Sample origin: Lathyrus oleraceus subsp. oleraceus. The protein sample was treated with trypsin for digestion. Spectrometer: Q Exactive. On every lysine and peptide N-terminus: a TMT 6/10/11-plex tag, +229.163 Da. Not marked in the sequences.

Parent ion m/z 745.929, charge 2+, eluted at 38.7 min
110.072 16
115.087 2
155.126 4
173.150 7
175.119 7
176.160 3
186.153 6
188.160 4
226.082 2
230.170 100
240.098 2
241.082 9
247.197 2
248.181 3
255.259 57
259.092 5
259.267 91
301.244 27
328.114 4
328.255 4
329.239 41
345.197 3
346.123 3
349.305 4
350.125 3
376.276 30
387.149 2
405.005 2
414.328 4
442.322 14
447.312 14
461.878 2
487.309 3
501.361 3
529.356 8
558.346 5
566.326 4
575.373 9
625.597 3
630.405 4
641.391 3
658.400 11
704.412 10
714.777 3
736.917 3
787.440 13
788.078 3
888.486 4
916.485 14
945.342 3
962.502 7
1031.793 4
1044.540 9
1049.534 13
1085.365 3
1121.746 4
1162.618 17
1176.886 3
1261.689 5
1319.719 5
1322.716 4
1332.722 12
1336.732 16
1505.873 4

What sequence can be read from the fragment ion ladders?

In neutral form, the 2+ precursor at m/z 745.929 has a mass of 1489.843 Da.

From the C-terminus, the y series, with water plus one proton (19.018) as its origin:
y1 376.276: +357.258 = K(+229.16)
y2 447.312: +71.036 = A
y3 575.373: +128.061 = Q
y4 704.412: +129.039 = E
y6 962.502: +258.090 = tentatively E + E
y7 1049.534: +87.032 = S
y8 1162.618: +113.084 = L/I
From the final y ion to the full peptide (MH+): 328.23 = V with the terminal +229.16

b series, N-terminal end first, starting from the mass of a proton (1.007):
b1 329.239: +328.232 = V with the terminal +229.16
b2 442.322: +113.083 = L/I
b3 529.356: +87.034 = S
b4 658.400: +129.044 = E
b5 787.440: +129.040 = E
b6 916.485: +129.045 = E
b7 1044.540: +128.055 = Q
Subtract the last b ion from the whole peptide (MH+, less water): 428.30 = possibly A + K(+229.16)

VLSEEEQAK, calculated mass 1489.839 Da, is the peptide that was matched. The ladders do not distinguish L from I.

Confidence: firm, 99%
Assignments:
| m/z | ion |
|---|---|
| 376.28 | y1 |
| 447.31 | y2 |
| 575.37 | y3 |
| 704.41 | y4 |
| 962.50 | y6 |
| 1049.53 | y7 |
| 1162.62 | y8 |
| 329.24 | b1 |
| 442.32 | b2 |
| 529.36 | b3 |
| 658.40 | b4 |
| 787.44 | b5 |
| 916.49 | b6 |
| 1044.54 | b7 |
| 558.35 | y3-17 |
| 301.24 | a1 |
| 414.33 | a2 |
| 501.36 | a3 |
| 630.41 | a4 |
| 888.49 | a6 |
| 736.92 | precursor-18^2+ |
| 328.11 | internal SEE-18 |
| 346.12 | internal SEE |
| 387.15 | internal EEQ |
| 230.17 | cleaved tag |